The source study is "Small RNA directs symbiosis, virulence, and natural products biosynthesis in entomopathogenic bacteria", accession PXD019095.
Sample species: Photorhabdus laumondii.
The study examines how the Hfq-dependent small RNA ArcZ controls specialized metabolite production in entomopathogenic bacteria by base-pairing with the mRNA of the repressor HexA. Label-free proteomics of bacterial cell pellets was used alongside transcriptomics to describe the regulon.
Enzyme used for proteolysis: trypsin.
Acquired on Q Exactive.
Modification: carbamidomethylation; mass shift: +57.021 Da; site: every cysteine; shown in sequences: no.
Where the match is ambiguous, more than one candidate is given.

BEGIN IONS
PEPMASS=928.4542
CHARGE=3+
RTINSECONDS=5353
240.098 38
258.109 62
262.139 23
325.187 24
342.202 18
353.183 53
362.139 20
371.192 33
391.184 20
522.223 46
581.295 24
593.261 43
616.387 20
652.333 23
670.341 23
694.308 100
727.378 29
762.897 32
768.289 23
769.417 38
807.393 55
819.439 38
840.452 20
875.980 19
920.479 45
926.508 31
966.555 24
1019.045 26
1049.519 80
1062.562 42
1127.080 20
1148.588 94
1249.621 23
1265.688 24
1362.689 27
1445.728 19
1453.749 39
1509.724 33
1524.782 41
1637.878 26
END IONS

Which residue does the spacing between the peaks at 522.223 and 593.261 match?
The gap equals 71.038 and corresponds to alanine (A), which has a residue mass of 71.037.

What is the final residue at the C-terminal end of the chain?
Residue: lysine (K).

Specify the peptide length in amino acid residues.
Residues: 25.

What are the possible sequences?
1) EQILDAVATM[Oxidation]SVM[Oxidation]DVVELITAMEDK [confident, 99%]

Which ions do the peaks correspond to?
262.139 is y2 +DK | 391.184 is y3 +E | 522.223 is y4 +M | 593.261 is y5 +A | 694.308 is y6 +T | 807.393 is y7 +I | 920.479 is y8 +L | 1049.519 is y9 +E | 1148.588 is y10 +V | 1362.689 is y12 +DV | 1509.724 is y13 +M[Oxidation] | 258.109 is b2 +EQ | 371.192 is b3 +I | 670.341 is b6 +LDA | 769.417 is b7 +V | 840.452 is b8 +A | 1445.728 is y13-CH4SO | 240.098 is b2-H2O | 353.183 is b3-H2O | 581.295 is b5-H2O | 652.333 is b6-H2O | 342.202 is internal ILD | 362.139 is internal VM[Oxidation]D
Probable co-eluting peptide: VSTDEESGQTIIAGMGELHLDVLVDR, charge 3, m/z 928.80; its peaks: 1265.688 is y11 | 1453.749 is y13 | 1524.782 is y14 | 1637.878 is y15